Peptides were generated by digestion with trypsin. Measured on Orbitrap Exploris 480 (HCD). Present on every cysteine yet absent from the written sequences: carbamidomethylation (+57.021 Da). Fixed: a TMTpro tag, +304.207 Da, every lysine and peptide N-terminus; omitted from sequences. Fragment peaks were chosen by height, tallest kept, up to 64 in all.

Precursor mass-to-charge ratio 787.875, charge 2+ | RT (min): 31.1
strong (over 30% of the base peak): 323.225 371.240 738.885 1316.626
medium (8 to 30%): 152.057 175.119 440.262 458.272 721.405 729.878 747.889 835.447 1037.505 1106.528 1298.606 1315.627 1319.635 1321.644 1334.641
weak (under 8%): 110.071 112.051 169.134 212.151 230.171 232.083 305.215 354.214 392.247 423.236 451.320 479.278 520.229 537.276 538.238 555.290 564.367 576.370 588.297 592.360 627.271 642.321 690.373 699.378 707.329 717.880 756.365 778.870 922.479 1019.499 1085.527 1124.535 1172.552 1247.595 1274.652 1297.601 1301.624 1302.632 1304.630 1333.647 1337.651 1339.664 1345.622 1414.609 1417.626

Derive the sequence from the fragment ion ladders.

With a charge of 2+, the precursor at m/z 787.875 amounts to 1573.735 Da as a neutral molecule.

Series: y; read from: C-terminus; start: water plus a proton (19.018):
y1 175.119: +156.101 = R
y3 371.240: +196.121 = a gap that may be P + V (this step gives no order)
y4 538.238: +166.998 = S(+79.97)
MH+ - last y ion: 1036.50 = a gap that this step does not resolve

b-ion ladder, read starting at the N-terminus, from a single proton (1.007):
b1 392.247: +391.240 = S with the terminal +304.21
b2 479.278: +87.031 = S
b3 592.360: +113.082 = L/I
b4 721.405: +129.045 = E
b5 835.447: +114.042 = N
b6 922.479: +87.032 = S
b7 1037.505: +115.026 = D

Putting the steps together: SSLENSDS(ph){196.121}R. This is not a full sequence. Mass does not tell L from I, so L stands for either.

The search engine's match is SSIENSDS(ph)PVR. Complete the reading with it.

196.121 Da is PV, whose residues add up to 196.121.
Whole peptide: calculated 1573.731 Da, measured 1573.735.

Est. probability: 99%
Annotated peaks: {"y(1)": 175.12, "intact tag": 305.22, "y(3)-NH3": 354.21, "y(3)": 371.24, "b(1)": 392.25, "y(4)-H3PO4": 440.26, "b(2)": 479.28, "y(4)-H2O": 520.23, "y(4)": 538.24, "y(5)-H3PO4": 555.29, "a(3)": 564.37, "b(3)": 592.36, "y(6)-H3PO4": 642.32, "b(4)": 721.41, "precursor-H3PO4 2+": 738.89, "y(7)-H3PO4": 756.37, "precursor-H2O 2+": 778.87, "b(5)": 835.45, "b(6)": 922.48, "b(7)-H2O": 1019.50, "b(7)": 1037.51, "y(10)-H3PO4": 1085.53, "b(8)-H3PO4": 1106.53}